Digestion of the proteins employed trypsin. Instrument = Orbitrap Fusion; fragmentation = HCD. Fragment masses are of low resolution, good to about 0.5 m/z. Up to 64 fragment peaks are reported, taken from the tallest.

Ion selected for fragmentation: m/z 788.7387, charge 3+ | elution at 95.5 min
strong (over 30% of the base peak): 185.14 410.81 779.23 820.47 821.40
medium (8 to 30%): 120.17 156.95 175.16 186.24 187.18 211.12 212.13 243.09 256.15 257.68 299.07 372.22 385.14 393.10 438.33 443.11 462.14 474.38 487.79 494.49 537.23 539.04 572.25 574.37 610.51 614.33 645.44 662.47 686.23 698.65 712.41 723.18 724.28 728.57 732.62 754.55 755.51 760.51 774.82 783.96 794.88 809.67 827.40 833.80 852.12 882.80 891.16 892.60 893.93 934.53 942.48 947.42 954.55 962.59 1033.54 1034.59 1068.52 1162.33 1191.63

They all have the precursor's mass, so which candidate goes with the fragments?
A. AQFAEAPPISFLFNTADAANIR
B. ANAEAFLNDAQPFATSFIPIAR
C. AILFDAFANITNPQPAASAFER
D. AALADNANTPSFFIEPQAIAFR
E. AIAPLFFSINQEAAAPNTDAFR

AIAPLFFSINQEAAAPNTDAFR, listed as E.

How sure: 0.99
Peak labels: {"175.16": "y1+", "393.10": "y3+", "723.18": "y6+", "820.47": "y7+", "410.81": "y7++", "962.59": "y9+", "1033.54": "y10+", "185.14": "b2+", "256.15": "b3+", "760.51": "b7+", "942.48": "b9-H2O+", "728.57": "b14-H2O++", "120.17": "imm. F", "821.40": "y7+ isotope", "1034.59": "y10+ isotope"}